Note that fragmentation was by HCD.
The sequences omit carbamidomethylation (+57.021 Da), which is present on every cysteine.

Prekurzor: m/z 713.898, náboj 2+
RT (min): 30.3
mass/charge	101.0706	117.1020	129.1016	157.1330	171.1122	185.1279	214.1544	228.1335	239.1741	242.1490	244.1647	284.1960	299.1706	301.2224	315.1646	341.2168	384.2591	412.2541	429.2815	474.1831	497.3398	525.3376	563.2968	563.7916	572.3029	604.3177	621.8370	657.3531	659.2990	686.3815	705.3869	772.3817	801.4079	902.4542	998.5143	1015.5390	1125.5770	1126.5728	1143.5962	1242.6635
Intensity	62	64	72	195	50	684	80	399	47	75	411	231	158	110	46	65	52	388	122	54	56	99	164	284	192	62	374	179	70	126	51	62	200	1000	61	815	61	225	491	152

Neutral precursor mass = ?
M = (m/z − 1.00728) × 2 = 1425.781 Da.

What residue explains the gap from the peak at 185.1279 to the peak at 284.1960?
The step is 99.0681; valine (V) has residue mass 99.0684 and matches it.

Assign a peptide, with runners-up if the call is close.
#1 LAVQITDQEGKPK: near certain, 99%

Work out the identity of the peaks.
101.0706 → imm Q
129.1016 → y1-H2O
157.1330 → a2
171.1122 → int(AV)
185.1279 → b2
214.1544 → int(QI-CO)
228.1335 → int(VQ)
242.1490 → int(QI)
244.1647 → y2
284.1960 → b3
299.1706 → int(AVQ)
315.1646 → int(EGK)
341.2168 → int(VQI)
384.2591 → a4
412.2541 → b4
429.2815 → y4
474.1831 → int(TDQE)
497.3398 → a5
525.3376 → b5
563.2968 → y10-H2O^2+
563.7916 → y10-NH3^2+
572.3029 → y10^2+
621.8370 → y11^2+
657.3531 → y12^2+
686.3815 → y6
705.3869 → p-NH3^2+
801.4079 → y7
902.4542 → y8
998.5143 → b9
1015.5390 → y9
1125.5770 → y10-H2O
1126.5728 → y10-NH3
1143.5962 → y10
1242.6635 → y11

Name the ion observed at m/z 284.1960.
m/z 284.1960 is due to b3, that is, the first 3 residues (LAV), charge 1+.

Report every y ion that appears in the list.
y2, y4, y6, y7, y8, y9, y10, y11 and y12.

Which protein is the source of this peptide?
Filamin-B (FLNB, O75369), residues 1552 to 1564.

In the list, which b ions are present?
b2, b3, b4, b5 and b9.